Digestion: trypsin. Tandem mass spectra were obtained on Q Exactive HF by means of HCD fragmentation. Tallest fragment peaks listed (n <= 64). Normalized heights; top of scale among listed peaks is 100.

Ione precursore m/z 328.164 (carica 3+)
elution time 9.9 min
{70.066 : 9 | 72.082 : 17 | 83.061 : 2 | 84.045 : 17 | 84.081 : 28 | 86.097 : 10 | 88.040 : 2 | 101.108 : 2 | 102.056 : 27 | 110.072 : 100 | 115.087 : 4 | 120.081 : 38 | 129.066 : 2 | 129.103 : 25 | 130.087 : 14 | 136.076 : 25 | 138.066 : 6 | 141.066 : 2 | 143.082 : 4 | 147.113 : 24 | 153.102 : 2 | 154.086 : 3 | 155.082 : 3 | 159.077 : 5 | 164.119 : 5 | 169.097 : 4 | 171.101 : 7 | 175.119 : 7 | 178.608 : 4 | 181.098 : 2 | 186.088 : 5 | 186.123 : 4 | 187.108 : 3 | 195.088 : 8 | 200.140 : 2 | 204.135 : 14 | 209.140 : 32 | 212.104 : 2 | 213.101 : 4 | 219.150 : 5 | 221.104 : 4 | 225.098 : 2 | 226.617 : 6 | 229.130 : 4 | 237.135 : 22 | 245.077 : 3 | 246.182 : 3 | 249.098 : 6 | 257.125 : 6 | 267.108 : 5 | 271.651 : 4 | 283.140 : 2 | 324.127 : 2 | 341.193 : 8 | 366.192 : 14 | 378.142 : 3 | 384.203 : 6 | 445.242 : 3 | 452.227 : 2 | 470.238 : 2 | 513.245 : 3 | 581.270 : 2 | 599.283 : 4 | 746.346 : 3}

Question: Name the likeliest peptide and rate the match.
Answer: HVFEEHGK
Probability: 0.99

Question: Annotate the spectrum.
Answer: [(72.082, "imm V"), (84.045, "imm E-H2O"), (84.081, "imm K-NH3"), (101.108, "imm K"), (102.056, "imm E"), (110.072, "imm H"), (120.081, "imm F"), (129.103, "y1-H2O+"), (130.087, "y1-NH3+"), (147.113, "y1+"), (171.101, "y3++"), (186.123, "y2-H2O+"), (187.108, "y2-NH3+"), (195.088, "internal HG"), (204.135, "y2+"), (209.140, "a2+"), (226.617, "y4-H2O++"), (237.135, "b2+"), (249.098, "internal EH-H2O"), (257.125, "b4++"), (267.108, "internal EH"), (341.193, "y3+"), (366.192, "b3-H2O+"), (384.203, "b3+"), (452.227, "y4-H2O+"), (470.238, "y4+"), (513.245, "b4+"), (581.270, "y5-H2O+"), (599.283, "y5+"), (746.346, "y6+")]

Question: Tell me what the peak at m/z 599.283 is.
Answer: The peak at m/z 599.283 is y5+: the last 5 residues (EEHGK), charge 1+.